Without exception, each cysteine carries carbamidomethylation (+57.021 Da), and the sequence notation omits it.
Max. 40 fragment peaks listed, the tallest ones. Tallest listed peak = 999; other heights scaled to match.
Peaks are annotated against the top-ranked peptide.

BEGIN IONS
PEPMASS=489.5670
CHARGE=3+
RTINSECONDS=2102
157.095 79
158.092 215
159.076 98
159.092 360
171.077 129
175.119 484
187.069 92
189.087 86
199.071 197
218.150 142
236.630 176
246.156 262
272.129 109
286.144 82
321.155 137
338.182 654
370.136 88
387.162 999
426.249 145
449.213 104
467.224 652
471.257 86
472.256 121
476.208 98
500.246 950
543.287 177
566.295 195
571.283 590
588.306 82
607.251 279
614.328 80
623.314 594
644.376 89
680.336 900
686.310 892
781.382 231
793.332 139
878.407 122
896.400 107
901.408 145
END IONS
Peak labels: {"175.119": "y1 +R", "338.182": "y2 +Y", "467.224": "y3 +E", "566.295": "y4 +V", "623.314": "y5 +G", "680.336": "y6 +G", "781.382": "y7 +T", "387.162": "b3 +RDD", "500.246": "b4 +I", "571.283": "b5 +A", "286.144": "b5^2", "686.310": "b6 +D", "901.408": "b9 +TGG", "158.092": "y1-17", "321.155": "y2-17", "449.213": "y3-18", "878.407": "y8-18", "370.136": "b3-17", "543.287": "a5", "157.095": "internal GV", "159.076": "internal TG", "187.069": "internal AD"}
Possible identities:
* RDDIADTGGVEYR [0.99]
Modified residues: none
Chemical formula: C60H95N19O24
Precursor mass error: -0.4 ppm
Share of listed intensity explained: 76%
Protein: DNA-binding protein (Rmet_3357, Q1LHZ7)
Protein's organism: Cupriavidus metallidurans
Neutral mass: 1465.679 Da

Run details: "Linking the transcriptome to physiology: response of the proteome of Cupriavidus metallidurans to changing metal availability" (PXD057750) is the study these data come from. The sample was obtained from Cupriavidus metallidurans CH34. The sample: medium: Tris-buffered mineral salt medium with sodium gluconate. The protease used was trypsin. Peptides were fragmented with HCD and the spectra were recorded on Orbitrap Exploris 480.